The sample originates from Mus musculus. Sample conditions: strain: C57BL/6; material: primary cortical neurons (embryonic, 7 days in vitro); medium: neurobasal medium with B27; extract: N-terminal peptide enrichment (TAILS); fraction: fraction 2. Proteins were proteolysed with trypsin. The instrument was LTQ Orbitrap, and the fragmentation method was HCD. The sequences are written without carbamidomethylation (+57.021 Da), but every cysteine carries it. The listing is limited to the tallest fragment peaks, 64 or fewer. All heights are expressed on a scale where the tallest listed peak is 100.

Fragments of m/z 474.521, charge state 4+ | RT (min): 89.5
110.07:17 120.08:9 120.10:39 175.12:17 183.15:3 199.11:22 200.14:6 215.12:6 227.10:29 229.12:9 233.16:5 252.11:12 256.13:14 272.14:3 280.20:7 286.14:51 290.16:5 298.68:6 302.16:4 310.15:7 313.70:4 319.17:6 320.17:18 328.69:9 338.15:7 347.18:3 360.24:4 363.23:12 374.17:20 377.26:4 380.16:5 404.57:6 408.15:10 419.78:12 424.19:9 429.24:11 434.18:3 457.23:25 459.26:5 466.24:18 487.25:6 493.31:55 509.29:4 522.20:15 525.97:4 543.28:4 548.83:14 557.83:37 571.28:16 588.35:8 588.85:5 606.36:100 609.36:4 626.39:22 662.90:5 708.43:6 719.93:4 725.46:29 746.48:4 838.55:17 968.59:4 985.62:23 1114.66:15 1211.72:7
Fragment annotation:
* 606.36 = y10++
* 493.31 = y8++
* 286.14 = b5++
* 120.10 = a1+
* 557.83 = y9++
* 725.46 = y6+
* 227.10 = internal PE
* 457.23 = b4+
* 985.62 = y8+
* 626.39 = y5+
* 199.11 = internal PE-CO
* 374.17 = internal PEF
* 466.24 = y4+
* 320.17 = b3+
* 838.55 = y7+
* 175.12 = y1+
* 110.07 = H immonium
* 571.28 = b5+
* 1114.66 = y9+
* 548.83 = y9-H2O++
* 419.78 = y7++
* 252.11 = internal HN
* 363.23 = y6++
* 429.24 = a4+
* 120.08 = F immonium
* 424.19 = internal TAHN
* 229.12 = b4++
* 310.15 = internal TAH
* 1211.72 = y10+
* 319.17 = y3+
* 708.43 = y6-NH3+
* 487.25 = internal LPEF
* 404.57 = y10+++
* 662.90 = y11++
* 746.48 = internal PEFIVK[Dimethyl:2H(4)]
* 543.28 = a5+
* 525.97 = y13+++
* 968.59 = y8-NH3+
* 719.93 = y12++
* 609.36 = y5-NH3+
* 313.70 = y5++
* 302.16 = b3-H2O+
Putative peptide: [Dimethyl:2H(4)]-DTAHNLPEFIVK[Dimethyl:2H(4)]FGSR
Assignment confidence: 90%
Monoisotopic mass: 1894.0552 Da
Intensity explained: 84%
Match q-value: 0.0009
Observed mass: 1894.055 Da